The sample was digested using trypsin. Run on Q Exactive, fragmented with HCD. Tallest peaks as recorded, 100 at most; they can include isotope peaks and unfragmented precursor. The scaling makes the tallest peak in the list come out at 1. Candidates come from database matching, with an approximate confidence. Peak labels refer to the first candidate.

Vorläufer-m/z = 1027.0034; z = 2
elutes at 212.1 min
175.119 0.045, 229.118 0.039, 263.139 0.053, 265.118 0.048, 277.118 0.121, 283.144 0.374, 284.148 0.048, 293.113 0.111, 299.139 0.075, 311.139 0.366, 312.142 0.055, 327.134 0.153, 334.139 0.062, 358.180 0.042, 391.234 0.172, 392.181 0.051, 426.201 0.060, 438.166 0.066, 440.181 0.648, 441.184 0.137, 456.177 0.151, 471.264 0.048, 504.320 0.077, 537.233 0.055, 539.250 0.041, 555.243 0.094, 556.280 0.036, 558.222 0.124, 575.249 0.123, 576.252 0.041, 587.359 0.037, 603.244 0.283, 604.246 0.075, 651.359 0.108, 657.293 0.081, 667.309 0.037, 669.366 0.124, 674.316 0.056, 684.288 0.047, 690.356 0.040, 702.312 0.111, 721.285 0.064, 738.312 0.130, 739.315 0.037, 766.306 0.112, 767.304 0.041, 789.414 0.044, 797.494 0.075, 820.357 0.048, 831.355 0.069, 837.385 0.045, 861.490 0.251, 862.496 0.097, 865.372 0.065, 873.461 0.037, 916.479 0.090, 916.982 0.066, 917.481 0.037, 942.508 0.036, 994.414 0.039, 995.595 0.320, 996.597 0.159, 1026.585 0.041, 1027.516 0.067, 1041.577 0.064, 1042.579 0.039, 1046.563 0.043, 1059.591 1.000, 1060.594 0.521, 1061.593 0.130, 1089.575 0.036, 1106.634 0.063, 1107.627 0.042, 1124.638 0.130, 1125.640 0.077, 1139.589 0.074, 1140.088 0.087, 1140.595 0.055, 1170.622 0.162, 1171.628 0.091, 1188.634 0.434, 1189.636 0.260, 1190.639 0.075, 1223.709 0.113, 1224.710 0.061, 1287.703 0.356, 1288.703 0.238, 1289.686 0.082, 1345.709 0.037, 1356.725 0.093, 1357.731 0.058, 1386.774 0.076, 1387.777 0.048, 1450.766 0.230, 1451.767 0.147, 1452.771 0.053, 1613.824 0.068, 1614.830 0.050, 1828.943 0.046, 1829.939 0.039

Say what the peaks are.
229.12: internal-VE
263.14: internal-YV
265.12: internal-EY-28
277.12: internal-FE
283.14: a2
284.15: a2 iso1
293.11: internal-EY
299.14: internal-YY-28
311.14: b2
312.14: b2 iso1
327.13: internal-YY
358.18: internal-PIM[+15.9949]
391.23: y3
392.18: internal-YVE
426.20: internal-YYV
438.17: internal-EYY-18
440.18: b3
441.18: b3 iso1
456.18: internal-EYY
471.26: internal-PIM[+15.9949]L
504.32: y4
555.24: internal-EYYV
556.28: internal-PTPIM[+15.9949]
575.25: a4
576.25: a4 iso1
587.36: y5-64
603.24: b4
604.25: b4 iso1
651.36: y5
669.37: internal-PTPIM[+15.9949]L
738.31: a5
739.32: a5 iso1
766.31: b5
767.30: b5 iso1
797.49: y7-64
837.39: a6
861.49: y7
862.50: y7 iso1
865.37: b6
994.41: b7
995.60: y9-64
996.60: y9-64 iso1
1041.58: y9-18
1042.58: y9-18 iso1
1059.59: y9
1060.59: y9 iso1
1061.59: y9 iso2
1124.64: y10-64
1125.64: y10-64 iso1
1170.62: y10-18
1171.63: y10-18 iso1
1188.63: y10
1189.64: y10 iso1
1190.64: y10 iso2
1223.71: y11-64
1224.71: y11-64 iso1
1287.70: y11
1288.70: y11 iso1
1289.69: y11 iso2
1386.77: y12-64
1387.78: y12-64 iso1
1450.77: y12
1451.77: y12 iso1
1452.77: y12 iso2
1613.82: y13
1614.83: y13 iso1

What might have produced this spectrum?
YFEYYVEPTPIM[+15.9949]LPFK (firm)

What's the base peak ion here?
Ion: y9. m/z: 1059.591. Corresponds to the last 9 residues (PTPIMLPFK), charge 1+.

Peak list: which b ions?
b2, b3, b4, b5, b6 and b7.